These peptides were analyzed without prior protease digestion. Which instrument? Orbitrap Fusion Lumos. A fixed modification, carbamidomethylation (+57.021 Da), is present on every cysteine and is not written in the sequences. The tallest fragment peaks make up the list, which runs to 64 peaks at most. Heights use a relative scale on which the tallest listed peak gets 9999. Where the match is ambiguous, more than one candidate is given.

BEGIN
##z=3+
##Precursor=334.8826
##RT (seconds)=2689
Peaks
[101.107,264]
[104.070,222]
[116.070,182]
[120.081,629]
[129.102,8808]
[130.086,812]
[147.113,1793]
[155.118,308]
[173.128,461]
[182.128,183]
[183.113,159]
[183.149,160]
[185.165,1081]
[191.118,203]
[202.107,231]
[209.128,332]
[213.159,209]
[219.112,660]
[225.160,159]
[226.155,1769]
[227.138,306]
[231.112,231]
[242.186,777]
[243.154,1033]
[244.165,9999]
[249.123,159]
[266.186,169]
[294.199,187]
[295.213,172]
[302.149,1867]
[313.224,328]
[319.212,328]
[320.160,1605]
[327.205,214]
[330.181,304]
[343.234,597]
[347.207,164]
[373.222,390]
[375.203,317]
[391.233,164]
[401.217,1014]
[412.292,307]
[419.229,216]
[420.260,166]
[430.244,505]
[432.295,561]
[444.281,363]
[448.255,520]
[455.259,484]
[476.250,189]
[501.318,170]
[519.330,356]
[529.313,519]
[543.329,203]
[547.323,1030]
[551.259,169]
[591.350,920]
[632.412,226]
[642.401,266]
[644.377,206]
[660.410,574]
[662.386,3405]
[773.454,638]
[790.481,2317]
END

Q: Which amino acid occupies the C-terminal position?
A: Lysine (K)

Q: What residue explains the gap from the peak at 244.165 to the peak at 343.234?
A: The observed gap, 99.069, agrees with the residue mass of valine (V), 99.068.

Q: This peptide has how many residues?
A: 9 residues in total.

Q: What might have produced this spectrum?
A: {"VLKAFTVPK": 0.99}

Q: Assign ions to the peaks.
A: 101.107: imm. K, 120.081: imm. F, 129.102: y1-H2O, 130.086: y1-NH3, 147.113: y1, 185.165: a2, 191.118: internal AF-CO, 213.159: b2, 219.112: internal AF, 226.155: y2-H2O, 227.138: y2-NH3, 231.112: internal FT-H2O, 242.186: internal LK, 244.165: y2, 249.123: internal FT, 302.149: internal AFT-H2O, 313.224: internal LKA, 320.160: internal AFT, 343.234: y3, 347.207: internal KAF, 412.292: b4, 419.229: internal AFTV, 444.281: y4, 448.255: internal KAFT, 591.350: y5, 632.412: a6, 642.401: b6-H2O, 644.377: y6-H2O, 660.410: b6, 662.386: y6, 773.454: y7-NH3, 790.481: y7